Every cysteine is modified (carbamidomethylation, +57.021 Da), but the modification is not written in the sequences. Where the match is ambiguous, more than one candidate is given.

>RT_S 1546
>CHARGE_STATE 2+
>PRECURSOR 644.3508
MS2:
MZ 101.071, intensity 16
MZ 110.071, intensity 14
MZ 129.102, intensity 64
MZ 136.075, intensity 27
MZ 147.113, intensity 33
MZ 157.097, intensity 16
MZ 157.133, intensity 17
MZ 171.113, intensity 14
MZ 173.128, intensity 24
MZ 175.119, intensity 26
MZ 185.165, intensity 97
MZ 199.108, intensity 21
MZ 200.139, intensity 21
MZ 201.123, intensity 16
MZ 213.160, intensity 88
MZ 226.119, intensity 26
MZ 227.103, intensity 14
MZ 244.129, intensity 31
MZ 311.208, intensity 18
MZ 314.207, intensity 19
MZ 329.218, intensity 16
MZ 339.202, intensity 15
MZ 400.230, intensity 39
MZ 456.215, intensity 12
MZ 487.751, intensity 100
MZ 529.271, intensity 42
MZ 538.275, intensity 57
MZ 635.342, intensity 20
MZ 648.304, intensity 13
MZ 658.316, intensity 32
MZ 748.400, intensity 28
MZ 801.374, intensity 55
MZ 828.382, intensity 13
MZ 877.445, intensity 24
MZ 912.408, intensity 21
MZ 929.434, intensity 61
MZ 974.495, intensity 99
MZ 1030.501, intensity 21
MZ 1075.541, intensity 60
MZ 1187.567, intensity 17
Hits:
#1 IVTPEGTEWKK	0.99
Precursor error: -0.0 ppm
Bond coverage: 5 of 10
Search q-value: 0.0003
Residues whose order the peaks leave open: I1-V2, G6-K10
Identified fragments:
- y8^2+, 487.751
- y8, 974.495
- a2, 185.165
- b2, 213.160
- y1-H2O, 129.102
- y9, 1075.541
- y9^2+, 538.275
- y9-H2O^2+, 529.271
- y1, 147.113
- y6, 748.400
- int VT-CO, 173.128
- y7, 877.445
- int TP, 199.108
- parent-H2O^2+, 635.342
- b3, 314.207
- int VT, 201.123
- int TP-CO, 171.113
- int PE, 227.103

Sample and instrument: Source species: Prevotella intermedia ATCC 25611 = DSM 20706. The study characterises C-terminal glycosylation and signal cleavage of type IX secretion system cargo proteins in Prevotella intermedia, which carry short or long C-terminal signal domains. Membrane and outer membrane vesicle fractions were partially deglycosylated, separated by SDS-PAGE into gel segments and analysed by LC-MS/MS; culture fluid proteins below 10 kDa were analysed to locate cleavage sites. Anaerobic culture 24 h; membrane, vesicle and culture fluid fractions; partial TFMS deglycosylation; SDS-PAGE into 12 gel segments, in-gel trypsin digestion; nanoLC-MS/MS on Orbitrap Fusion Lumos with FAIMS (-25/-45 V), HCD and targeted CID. Sample conditions: strain: ATCC 25611; medium: brain-heart infusion and tryptic soy broth with hemin, vitamin K and cysteine; time: 24 h growth. Digestion was done with trypsin. Measurements were performed with Orbitrap Fusion Lumos as the instrument.